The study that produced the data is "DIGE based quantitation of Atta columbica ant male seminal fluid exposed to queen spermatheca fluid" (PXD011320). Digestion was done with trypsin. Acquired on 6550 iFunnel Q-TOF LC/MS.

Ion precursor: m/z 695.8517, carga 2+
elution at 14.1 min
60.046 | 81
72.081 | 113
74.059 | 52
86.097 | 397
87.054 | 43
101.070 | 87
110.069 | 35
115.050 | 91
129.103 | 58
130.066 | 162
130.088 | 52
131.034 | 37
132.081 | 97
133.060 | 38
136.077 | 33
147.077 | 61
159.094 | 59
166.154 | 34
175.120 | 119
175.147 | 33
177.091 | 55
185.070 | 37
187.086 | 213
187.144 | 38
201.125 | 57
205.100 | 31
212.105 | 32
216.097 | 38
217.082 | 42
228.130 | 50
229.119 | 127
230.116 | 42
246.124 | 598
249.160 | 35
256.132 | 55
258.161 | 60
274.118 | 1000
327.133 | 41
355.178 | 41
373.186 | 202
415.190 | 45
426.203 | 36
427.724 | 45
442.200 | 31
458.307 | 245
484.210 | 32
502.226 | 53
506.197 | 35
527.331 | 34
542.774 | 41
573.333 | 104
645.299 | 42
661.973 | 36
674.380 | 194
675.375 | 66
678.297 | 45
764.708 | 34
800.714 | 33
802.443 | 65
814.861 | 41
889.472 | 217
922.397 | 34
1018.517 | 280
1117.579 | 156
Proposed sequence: SWVESQTDGIIR, probability 99%
Explained intensity: 66%
Cleavages seen: 8 of 11
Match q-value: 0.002
Observed mass: 1389.689 Da
Order taken from the database: S1-W2, G9-I11
Labelled peaks: 72.081: V immonium, 74.059: T immonium, 86.097: L/I immonium, 101.070: Q immonium, 159.094: W immonium, 175.120: y1, 201.125: VE-CO internal, 216.097: SQ internal, 217.082: ES internal, 229.119: VE internal, 246.124: a2, 274.118: b2, 355.178: b3-H2O, 373.186: b3, 458.307: y4, 502.226: b4, 573.333: y5, 674.380: y6, 802.443: y7, 889.472: y8, 1018.517: y9, 1117.579: y10